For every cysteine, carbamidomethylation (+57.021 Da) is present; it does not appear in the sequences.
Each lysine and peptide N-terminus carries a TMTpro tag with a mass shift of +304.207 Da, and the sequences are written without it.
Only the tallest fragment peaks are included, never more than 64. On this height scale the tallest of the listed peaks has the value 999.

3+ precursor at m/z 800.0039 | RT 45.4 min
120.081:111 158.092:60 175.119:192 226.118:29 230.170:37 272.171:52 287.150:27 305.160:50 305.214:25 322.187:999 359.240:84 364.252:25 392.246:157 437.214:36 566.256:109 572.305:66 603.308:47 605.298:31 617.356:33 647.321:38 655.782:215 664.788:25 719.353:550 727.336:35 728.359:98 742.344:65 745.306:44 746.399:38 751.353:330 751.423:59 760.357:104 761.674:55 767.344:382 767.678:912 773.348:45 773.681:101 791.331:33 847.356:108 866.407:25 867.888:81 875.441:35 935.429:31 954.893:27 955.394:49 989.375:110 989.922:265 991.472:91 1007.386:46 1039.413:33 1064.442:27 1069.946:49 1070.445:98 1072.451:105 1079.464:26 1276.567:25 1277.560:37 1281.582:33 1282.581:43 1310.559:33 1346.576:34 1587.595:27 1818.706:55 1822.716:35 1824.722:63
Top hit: SPQEEDFRCPS[Phospho]DEDFR, 99%
Modified residues: phosphorylation on S11
Calculated monoisotopic mass: 2396.9905 Da
Explained intensity: 59%
Taxon: Homo sapiens
What each peak is: y1 175.119 | y2 322.187 | y3 437.214 | y4 566.256 | b1 392.246 | b3 617.356 | b4 746.399 | b5 875.441 | b8^2 647.321 | b9^2 727.336 | y1-17 158.092 | y2-17 305.160 | y7-98 847.356 | y8-98 1007.386 | y10-98 1310.559 | y10-98^2 655.782 | y15-98^2 954.893 | b12-98^2 867.888 | b14-98^2 989.922 | a1 364.252 | precursor-98^3 767.344 | internal-PQ 226.118 | imm(F) 120.081 | whole tag 305.214 | precursor-98^3 isotope 767.678 | y15-98^2 isotope 955.394

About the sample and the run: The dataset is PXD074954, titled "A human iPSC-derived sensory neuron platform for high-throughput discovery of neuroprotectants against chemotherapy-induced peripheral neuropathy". The sample was obtained from Homo sapiens. Recorded for this sample: run type: fraction series; extract: Fe-NTA phosphopeptide enrichment; fraction: 17. The digesting enzyme was trypsin. Instrument: Orbitrap Ascend, HCD.